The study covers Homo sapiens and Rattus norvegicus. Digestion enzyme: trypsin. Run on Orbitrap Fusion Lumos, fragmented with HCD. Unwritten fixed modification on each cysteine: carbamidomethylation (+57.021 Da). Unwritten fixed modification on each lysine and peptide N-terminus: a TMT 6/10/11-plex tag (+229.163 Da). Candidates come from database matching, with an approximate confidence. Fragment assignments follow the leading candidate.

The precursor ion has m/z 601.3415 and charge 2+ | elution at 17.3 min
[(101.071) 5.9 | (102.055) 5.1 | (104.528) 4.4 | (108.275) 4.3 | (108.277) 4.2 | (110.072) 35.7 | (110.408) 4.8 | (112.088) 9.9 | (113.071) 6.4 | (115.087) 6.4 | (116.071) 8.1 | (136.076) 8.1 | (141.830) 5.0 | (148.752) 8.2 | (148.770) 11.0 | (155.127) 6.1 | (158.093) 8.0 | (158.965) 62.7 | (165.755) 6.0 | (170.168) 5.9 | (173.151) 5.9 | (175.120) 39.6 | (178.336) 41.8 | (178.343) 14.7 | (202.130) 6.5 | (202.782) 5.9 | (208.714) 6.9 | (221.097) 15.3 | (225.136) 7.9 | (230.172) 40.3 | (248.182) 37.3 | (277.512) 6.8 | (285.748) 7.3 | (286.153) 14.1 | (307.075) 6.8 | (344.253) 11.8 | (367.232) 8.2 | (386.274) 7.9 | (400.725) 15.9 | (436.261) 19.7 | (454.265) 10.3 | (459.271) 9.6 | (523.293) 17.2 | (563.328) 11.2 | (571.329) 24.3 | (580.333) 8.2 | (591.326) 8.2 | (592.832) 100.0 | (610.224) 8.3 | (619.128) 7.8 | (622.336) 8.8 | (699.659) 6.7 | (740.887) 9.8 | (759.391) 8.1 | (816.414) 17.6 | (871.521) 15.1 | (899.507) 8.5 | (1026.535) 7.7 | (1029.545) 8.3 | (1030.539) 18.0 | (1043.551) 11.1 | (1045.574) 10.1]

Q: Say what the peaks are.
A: 175.120 = y1, 459.271 = y4, 622.336 = y5, 759.391 = y6, 816.414 = y7, 386.274 = b1, 400.725 = b5 2+, 899.507 = b6, 158.093 = y1-NH3, 286.153 = y2-NH3, 563.328 = b3-NH3, 871.521 = a6, 592.832 = precursor-NH3 2+, 101.071 = Q immonium, 110.072 = H immonium, 112.088 = R-NH3 immonium, 136.076 = Y immonium, 230.172 = intact tag

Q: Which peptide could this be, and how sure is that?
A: RGHYGVQR
How sure: firm